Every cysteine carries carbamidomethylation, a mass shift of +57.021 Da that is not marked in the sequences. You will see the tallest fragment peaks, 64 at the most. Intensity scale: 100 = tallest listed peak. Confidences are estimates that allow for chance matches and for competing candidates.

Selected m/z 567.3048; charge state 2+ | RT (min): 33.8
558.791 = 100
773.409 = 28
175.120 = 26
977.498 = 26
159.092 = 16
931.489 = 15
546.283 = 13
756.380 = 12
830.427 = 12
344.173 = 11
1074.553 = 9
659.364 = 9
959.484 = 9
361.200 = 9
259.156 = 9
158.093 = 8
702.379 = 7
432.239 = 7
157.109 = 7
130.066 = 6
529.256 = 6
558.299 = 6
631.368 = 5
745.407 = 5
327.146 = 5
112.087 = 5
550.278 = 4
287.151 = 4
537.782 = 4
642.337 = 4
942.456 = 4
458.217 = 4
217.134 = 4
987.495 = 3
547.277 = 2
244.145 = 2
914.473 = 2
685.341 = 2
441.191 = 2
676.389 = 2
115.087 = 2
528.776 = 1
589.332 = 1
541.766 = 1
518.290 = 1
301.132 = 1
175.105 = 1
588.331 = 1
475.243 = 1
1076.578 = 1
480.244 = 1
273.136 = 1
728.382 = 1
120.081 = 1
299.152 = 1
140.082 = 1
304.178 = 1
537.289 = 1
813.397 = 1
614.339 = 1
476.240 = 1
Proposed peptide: RFQNLNWR
P(correct): 99%
Other possibilities: nothing close
Molecular formula: C51H76N18O12; Calculated monoisotopic mass: 1132.5890 Da; Mass error: +5.3 ppm; Measured neutral mass: 1132.595 Da
Ion assignments:
m/z 112.087: immonium R-17
m/z 120.081: immonium F
m/z 157.109: y_1-18
m/z 158.093: y_1-17
m/z 159.092: immonium W
m/z 175.120: y_1
m/z 273.136: int NW-28
m/z 287.151: b_2-17
m/z 301.132: int NW
m/z 304.178: b_2
m/z 344.173: y_2-17
m/z 361.200: y_2
m/z 432.239: b_3
m/z 458.217: y_3-17
m/z 475.243: y_3
m/z 480.244: b_7^2
m/z 529.256: b_4-17
m/z 546.283: b_4
m/z 558.299: prec-18^2
m/z 558.791: prec-17^2
m/z 588.331: y_4
m/z 631.368: a_5
m/z 642.337: b_5-17
m/z 659.364: b_5
m/z 685.341: y_5-17
m/z 702.379: y_5
m/z 756.380: b_6-17
m/z 773.409: b_6
m/z 813.397: y_6-17
m/z 830.427: y_6
m/z 931.489: a_7
m/z 942.456: b_7-17
m/z 959.484: b_7
m/z 977.498: y_7

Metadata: Material from Homo sapiens was analysed. Digestion: trypsin. Fragmentation was carried out by HCD.